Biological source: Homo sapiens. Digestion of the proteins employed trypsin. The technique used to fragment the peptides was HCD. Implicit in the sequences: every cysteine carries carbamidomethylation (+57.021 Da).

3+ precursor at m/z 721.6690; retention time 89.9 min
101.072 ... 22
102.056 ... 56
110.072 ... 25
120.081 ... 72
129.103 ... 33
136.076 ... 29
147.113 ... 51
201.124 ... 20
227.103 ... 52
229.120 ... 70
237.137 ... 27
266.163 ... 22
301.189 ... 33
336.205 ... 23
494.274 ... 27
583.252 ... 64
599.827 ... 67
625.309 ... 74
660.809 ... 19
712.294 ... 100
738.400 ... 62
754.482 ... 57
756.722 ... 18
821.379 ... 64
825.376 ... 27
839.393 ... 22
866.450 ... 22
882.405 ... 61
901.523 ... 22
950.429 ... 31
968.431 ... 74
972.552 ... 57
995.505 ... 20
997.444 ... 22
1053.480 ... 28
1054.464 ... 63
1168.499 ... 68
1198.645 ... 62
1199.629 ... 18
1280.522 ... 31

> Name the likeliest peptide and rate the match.
KHDIMIQENGN(deam)GLECFEK (85%); alternatively KHDIMIQEN(deam)GNGLECFEK (10%)
The site of the modification is ambiguous.

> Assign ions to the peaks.
Imm-Q	101.072
Imm-E	102.056
Imm-H	110.072
Imm-F	120.081
y(1)-H2O	129.103
y(1)	147.113
int. DI-CO	201.124
int. DI	229.120
b(2)	266.163
b(4)	494.274
y(4)	583.252
b(5)	625.309
b(12)-H2O 2+	660.809
y(5)	712.294
b(6)	738.400
y(6)	825.376
b(7)	866.450
y(7)	882.405
b(8)	995.505
y(8)	997.444
y(9)	1054.464
y(10)	1168.499
y(11)-NH3	1280.522